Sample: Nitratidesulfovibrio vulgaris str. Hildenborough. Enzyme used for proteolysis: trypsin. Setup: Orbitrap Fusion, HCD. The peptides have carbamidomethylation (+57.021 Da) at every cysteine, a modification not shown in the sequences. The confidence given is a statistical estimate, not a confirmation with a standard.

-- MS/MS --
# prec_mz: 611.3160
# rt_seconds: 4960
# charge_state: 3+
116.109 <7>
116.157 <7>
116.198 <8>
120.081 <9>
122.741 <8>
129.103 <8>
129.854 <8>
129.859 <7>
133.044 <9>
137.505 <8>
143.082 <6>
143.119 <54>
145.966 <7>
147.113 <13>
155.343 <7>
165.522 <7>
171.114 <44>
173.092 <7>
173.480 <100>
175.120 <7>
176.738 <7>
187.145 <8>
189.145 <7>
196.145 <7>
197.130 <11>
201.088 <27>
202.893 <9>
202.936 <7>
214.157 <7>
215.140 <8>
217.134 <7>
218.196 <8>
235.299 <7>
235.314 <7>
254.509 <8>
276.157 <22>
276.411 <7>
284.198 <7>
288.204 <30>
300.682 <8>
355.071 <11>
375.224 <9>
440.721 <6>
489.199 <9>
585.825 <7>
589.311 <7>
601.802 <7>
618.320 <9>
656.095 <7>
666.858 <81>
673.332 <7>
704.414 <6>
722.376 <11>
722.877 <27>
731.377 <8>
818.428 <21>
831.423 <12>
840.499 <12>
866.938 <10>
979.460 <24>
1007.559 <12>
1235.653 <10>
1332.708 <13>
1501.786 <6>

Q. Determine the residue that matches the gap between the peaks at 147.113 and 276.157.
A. For a gap of 129.044, the match is glutamate (E), with residue mass 129.043.

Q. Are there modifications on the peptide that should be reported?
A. None to report.

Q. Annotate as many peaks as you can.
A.
| m/z | ion |
|---|---|
| 147.113 | y1 +K |
| 276.157 | y2 +E |
| 375.224 | y3 +V |
| 1235.653 | y10 |
| 1332.708 | y11 +P |
| 666.858 | y11++ |
| 731.377 | y12++ +E |
| 831.423 | y14++ +AE |
| 866.938 | y15++ +A |
| 171.114 | b2 +VA |
| 129.103 | y1-H2O |
| 722.376 | y12-H2O++ |
| 143.119 | a2 |
| 214.157 | a3 |
| 489.199 | internal EPFD |
| 120.081 | immonium F |

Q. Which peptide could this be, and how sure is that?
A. VAAEEPFDEIKEVVEK
Estimated probability: 99%
Other possibilities: nothing close

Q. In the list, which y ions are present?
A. y1, y2, y3, y10, y11, y12, y14 and y15.

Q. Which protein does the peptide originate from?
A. Sulfite reductase, dissimilatory-type subunit alpha (dsvA, P45574), residues 349 to 364.

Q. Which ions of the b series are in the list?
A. b2.